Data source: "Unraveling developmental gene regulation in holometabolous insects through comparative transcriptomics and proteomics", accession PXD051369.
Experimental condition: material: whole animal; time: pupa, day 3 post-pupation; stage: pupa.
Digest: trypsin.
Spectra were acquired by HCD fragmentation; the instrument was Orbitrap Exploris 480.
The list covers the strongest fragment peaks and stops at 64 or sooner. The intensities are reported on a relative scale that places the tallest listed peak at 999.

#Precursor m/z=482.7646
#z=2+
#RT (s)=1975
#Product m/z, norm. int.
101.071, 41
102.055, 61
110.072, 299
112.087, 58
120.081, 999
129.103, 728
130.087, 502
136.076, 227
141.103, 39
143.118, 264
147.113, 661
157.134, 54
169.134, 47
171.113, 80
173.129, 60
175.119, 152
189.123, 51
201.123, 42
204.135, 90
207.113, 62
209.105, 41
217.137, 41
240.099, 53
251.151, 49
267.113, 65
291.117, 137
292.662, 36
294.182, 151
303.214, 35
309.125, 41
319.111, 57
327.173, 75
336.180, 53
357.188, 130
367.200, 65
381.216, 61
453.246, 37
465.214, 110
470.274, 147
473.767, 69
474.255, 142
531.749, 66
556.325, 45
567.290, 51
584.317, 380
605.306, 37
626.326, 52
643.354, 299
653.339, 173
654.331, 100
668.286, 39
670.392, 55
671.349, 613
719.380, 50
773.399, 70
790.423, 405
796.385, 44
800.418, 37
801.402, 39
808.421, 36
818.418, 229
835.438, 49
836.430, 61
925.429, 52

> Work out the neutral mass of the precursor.
Using (m/z − 1.00728) × 2, the mass is 963.515 Da.

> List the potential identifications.
RAELNSFK
Confidence in the match: very high

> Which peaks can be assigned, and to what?
102.055 immonium E, 112.087 immonium R-NH3, 120.081 immonium F, 129.103 y_1-H2O, 130.087 y_1-NH3, 147.113 y_1, 292.662 b_5(2+), 294.182 y_2, 327.173 b_6-H2O(2+), 336.180 b_6(2+), 357.188 b_3, 381.216 y_3, 453.246 b_4-NH3, 470.274 b_4, 474.255 prec-NH3(2+), 556.325 a_5, 567.290 b_5-NH3, 584.317 b_5, 643.354 a_6, 653.339 b_6-H2O, 671.349 b_6, 719.380 y_6-H2O, 790.423 a_7, 808.421 y_7, 818.418 b_7

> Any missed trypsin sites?
1, C-terminal to R1.

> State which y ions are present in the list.
y1, y2, y3 and y7.

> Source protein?
Hemolin (A0A8R2QR76), residues 123 to 130 (other genes whose proteins hold it: 3).

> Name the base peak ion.
What appears at m/z 120.081 is immonium F, namely the immonium ion of phenylalanine.